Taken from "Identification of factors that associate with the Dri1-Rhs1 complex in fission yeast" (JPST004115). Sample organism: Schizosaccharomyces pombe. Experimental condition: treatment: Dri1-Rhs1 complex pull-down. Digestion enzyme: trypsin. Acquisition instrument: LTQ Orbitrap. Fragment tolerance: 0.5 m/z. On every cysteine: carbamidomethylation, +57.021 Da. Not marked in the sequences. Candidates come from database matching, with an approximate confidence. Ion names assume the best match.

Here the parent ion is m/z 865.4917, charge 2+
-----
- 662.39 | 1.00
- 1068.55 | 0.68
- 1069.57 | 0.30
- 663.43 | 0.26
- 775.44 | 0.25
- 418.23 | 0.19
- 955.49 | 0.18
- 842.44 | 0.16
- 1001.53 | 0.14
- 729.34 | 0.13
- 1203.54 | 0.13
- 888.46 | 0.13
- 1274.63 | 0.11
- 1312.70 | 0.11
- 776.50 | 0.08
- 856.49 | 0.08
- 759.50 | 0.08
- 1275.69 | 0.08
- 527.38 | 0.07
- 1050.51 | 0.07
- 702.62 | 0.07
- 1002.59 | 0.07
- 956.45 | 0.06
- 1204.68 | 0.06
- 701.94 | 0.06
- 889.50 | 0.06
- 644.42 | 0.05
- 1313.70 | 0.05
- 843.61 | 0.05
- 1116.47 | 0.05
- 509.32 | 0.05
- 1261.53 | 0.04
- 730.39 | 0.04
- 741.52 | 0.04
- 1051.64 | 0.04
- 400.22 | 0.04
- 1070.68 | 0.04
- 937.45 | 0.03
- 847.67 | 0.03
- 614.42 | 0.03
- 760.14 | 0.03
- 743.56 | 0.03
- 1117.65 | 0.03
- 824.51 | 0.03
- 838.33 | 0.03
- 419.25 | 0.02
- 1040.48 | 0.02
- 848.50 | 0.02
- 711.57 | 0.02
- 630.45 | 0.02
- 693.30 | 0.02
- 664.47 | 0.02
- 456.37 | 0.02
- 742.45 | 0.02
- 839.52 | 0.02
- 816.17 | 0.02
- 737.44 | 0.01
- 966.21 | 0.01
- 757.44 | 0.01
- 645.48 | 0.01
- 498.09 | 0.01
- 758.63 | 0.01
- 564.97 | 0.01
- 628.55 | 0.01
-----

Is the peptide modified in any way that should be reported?
No modifications to list.

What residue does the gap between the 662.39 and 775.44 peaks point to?
Observed 113.05, residue mass 113.08, matched to leucine or isoleucine (L/I).

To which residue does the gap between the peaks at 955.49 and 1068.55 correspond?
The distance between the peaks is 113.06, which fits the residue mass of leucine or isoleucine (L/I), 113.08.

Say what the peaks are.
{"y4": 418.23, "y6 +PF": 662.39, "y7 +I": 775.44, "y8 +L": 888.46, "y9 +I": 1001.53, "y11 +SD": 1203.54, "y12 +A": 1274.63, "y13++ +K": 701.94, "y14++ +D": 759.50, "b5": 527.38, "b6 +S": 614.42, "b7 +D": 729.34, "b8 +I": 842.44, "b9 +L": 955.49, "b10 +I": 1068.55, "b12 +PF": 1312.70, "y4-H2O": 400.22, "b5-H2O": 509.32, "b8-H2O": 824.51, "b9-H2O": 937.45, "b10-H2O": 1050.51, "precursor-H2O++": 856.49, "y4 13C": 419.25, "y6 13C": 663.43, "b7 13C": 730.39, "y7 13C": 776.50, "b8 13C": 843.61, "y8 13C": 889.50, "b9 13C": 956.45, "y9 13C": 1002.59, "b10 13C": 1069.57, "y11 13C": 1204.68, "y12 13C": 1275.69, "b12 13C": 1313.70}

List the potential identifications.
VLDKASDILIPFPSSK
Probability: 0.99
Other possibilities: none close

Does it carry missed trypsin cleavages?
Yes, 1: after K4.

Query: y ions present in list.
y4, y6, y7, y8, y9, y11, y12, y13 and y14.

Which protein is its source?
RNA-binding protein involved in heterochromatin assembly dri1 (dri1, O13801), residues 316 to 331.